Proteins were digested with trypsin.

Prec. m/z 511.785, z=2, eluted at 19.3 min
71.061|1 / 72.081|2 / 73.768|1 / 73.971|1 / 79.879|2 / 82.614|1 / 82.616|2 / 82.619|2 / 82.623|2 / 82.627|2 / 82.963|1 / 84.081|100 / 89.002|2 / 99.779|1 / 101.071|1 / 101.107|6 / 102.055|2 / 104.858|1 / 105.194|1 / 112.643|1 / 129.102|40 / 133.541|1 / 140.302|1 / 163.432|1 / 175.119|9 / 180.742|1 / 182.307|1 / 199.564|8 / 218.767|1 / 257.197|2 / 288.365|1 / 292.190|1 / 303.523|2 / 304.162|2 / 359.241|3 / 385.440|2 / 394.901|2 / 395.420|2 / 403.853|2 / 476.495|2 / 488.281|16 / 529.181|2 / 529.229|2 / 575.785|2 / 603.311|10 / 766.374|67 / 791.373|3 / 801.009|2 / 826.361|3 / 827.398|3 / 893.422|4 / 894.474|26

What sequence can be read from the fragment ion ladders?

Precursor m/z 511.785 at 2+ works out to 1021.555 Da neutral mass.

y series, read from the C-terminus, beginning at water plus a proton (19.018):
y1 175.119: +156.101 = R
y3 359.241: +184.122 = a gap that may be A + L/I (this step gives no order)
y4 488.281: +129.040 = E
y5 603.311: +115.030 = D
y6 766.374: +163.063 = Y
y7 894.474: +128.100 = K
Delta (MH+ - last y): 128.09 = K

Together the steps give KKYDE[gap 184.122]R, with each open stretch written as its mass.

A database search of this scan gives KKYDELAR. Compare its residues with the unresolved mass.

Gap 184.122 -> LA (184.121)
Total: 1021.556 Da calculated, 1021.555 Da from the precursor.

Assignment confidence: 99%
Peak assignments: imm(K-NH3) = 84.081; y6+ = 766.374; y7+ = 894.474; y4+ = 488.281; y5+ = 603.311; y1+ = 175.119; a1+ = 101.107; y3+ = 359.241; imm(E) = 102.055; b2+ = 257.197